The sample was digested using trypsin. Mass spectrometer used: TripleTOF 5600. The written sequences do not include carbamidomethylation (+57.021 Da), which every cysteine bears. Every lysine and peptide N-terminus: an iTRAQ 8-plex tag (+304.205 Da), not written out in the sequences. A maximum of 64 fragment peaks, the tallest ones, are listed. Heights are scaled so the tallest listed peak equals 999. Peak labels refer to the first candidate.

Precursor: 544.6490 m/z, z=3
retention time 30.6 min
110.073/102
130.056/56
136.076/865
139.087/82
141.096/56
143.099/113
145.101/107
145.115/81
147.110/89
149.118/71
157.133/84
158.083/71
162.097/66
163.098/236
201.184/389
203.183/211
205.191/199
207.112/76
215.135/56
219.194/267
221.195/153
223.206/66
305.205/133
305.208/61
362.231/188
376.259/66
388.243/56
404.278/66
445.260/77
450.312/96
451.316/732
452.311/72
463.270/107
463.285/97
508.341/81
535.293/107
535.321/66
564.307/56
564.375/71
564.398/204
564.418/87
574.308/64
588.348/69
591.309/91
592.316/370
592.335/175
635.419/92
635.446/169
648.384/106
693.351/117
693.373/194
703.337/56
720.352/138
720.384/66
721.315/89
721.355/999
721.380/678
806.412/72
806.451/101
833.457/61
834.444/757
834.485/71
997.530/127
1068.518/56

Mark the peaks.
451.32 is y_1 +K, 564.40 is y_2 +I, 635.45 is y_3 +A, 362.23 is b_1 +G, 463.29 is b_2 +T, 592.32 is b_3 +E, 721.36 is b_4 +E, 834.44 is b_5 +L, 997.53 is b_6 +Y, 445.26 is b_2-18, 574.31 is b_3-18, 703.34 is b_4-18, 806.45 is a_5, 136.08 is imm(Y), 305.21 is whole tag

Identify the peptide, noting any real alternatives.
GTEELYAIK
Reliability: 99%
Other contenders: none found

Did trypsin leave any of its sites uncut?
Missed sites: 0.

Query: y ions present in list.
y1, y2 and y3.

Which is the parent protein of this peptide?
Protein kinase C (PRKCA, A0ABI7X0T1), residues 464 to 472.